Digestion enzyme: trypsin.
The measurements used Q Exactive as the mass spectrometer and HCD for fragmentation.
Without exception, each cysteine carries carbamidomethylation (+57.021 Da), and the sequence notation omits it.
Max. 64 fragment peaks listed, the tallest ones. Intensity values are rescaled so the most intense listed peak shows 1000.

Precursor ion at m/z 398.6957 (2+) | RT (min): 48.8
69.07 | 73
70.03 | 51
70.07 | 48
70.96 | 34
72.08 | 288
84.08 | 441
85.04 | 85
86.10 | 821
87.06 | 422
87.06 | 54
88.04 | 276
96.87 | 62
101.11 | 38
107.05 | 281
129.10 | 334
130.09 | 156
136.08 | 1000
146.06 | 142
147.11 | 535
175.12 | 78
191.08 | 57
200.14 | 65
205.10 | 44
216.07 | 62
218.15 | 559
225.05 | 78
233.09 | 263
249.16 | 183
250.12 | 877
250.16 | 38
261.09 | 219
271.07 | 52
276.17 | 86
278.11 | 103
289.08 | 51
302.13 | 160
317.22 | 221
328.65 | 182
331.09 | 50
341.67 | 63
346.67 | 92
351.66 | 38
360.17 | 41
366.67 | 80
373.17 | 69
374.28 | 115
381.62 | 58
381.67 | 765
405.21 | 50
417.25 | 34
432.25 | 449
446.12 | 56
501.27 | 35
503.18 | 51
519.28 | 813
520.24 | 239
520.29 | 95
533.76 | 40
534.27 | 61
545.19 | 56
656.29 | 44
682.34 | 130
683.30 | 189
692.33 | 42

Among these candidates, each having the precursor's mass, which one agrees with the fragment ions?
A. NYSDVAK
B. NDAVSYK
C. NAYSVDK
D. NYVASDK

The answer is NYSDVAK, option A. b and y ions that find a matching peak: 8 for A, 3 for B, 3 for C and 5 for D.

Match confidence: 0.99
Ion assignments: 147.11: y1, 218.15: y2, 317.22: y3, 432.25: y4, 519.28: y5, 682.34: y6, 341.67: y6²⁺, 278.11: b2, 129.10: y1-H2O, 130.09: y1-NH3, 200.14: y2-H2O, 501.27: y5-H2O, 261.09: b2-NH3, 87.06: a1, 250.12: a2, 302.13: internal SDV, 373.17: internal SDVA, 72.08: immonium V, 84.08: immonium K-NH3, 88.04: immonium D, 101.11: immonium K, 136.08: immonium Y